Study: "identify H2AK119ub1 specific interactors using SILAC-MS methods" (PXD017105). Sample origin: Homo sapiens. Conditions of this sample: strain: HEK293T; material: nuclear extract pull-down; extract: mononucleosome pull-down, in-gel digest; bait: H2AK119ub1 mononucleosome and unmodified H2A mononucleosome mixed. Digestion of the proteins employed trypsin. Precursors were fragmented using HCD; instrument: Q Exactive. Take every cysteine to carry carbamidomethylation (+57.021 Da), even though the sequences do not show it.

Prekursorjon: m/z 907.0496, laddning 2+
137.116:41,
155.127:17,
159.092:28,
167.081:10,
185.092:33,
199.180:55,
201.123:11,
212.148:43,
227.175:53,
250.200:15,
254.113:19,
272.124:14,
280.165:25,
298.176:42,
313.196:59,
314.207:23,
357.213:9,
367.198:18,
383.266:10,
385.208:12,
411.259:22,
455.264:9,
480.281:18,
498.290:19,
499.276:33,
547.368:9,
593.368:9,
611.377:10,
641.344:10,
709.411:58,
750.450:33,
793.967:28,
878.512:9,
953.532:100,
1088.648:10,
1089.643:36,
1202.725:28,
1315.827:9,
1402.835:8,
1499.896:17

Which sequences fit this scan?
{"LLSPSILK[Label:13C(6)15N(2)]PFPLWTGK[Label:13C(6)15N(2)]": "99%"}

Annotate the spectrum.
ion	m/z
y8	953.532
y3	313.196
y6	709.411
a2	199.180
b2	227.175
y2	212.148
int(LSP)	298.176
y1-H2O	137.116
y9	1089.643
y13²⁺	750.450
y4	499.276
int(SP)	185.092
y10	1202.725
y14²⁺	793.967
imm(W)	159.092
int(LSP-H2O)	280.165
b3	314.207
b4	411.259
b5	498.290
int(SPS-H2O)	254.113
b5-H2O	480.281
y1	155.127
y13	1499.896
int(LK[Label:13C(6)15N(2)])	250.200
int(SPS)	272.124
int(LSPS)	385.208
int(LS)	201.123
a4	383.266
b6	611.377
int(SP-H2O)	167.081
int(PFPLW)	641.344
int(PSILK[Label:13C(6)15N(2)])	547.368
b6-H2O	593.368
int(PFPL)	455.264
y12	1402.835

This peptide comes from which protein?
DNA-directed RNA polymerase I subunit RPA1 (POLR1A, O95602), residues 670 to 685.